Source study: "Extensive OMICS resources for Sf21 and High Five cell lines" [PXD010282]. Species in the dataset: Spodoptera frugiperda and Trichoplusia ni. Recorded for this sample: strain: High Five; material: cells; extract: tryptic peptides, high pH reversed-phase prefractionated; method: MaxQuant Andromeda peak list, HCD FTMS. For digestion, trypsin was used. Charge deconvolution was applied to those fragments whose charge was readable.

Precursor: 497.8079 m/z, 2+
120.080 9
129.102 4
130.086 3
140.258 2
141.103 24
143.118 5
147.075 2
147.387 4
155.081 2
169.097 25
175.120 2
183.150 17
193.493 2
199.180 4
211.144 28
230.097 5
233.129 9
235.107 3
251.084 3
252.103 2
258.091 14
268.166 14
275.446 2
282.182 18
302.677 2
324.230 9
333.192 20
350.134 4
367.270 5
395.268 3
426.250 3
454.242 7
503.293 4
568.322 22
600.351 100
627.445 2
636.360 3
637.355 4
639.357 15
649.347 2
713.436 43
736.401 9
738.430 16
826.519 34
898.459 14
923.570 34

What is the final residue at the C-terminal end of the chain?
Lysine (K)

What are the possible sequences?
APLLPGIWK (confidence 99%)

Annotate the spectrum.
y1-H2O: 129.10
y1-NH3: 130.09
a2: 141.10
internal-PG: 155.08
b2: 169.10
internal-PL-CO: 183.15
internal-PL: 211.14
internal-LPG: 268.17
b3: 282.18
internal-PLL: 324.23
y2: 333.19
a4: 367.27
b4: 395.27
internal-PGIW: 454.24
y4: 503.29
y5: 600.35
y6: 713.44
y7: 826.52
y8: 923.57

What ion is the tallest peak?
The peak at m/z 600.351 is the ion y5, which here means the last 5 residues (PGIWK), charge 1+.

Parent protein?
protein xylosyltransferase (SFRICE_000872, A0A2H1VNZ3, Spodoptera frugiperda), residues 744 to 752 (other genes whose proteins hold it: 2).

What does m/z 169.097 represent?
mz=169.097; ion=b2; description=the first 2 residues (AP), charge 1+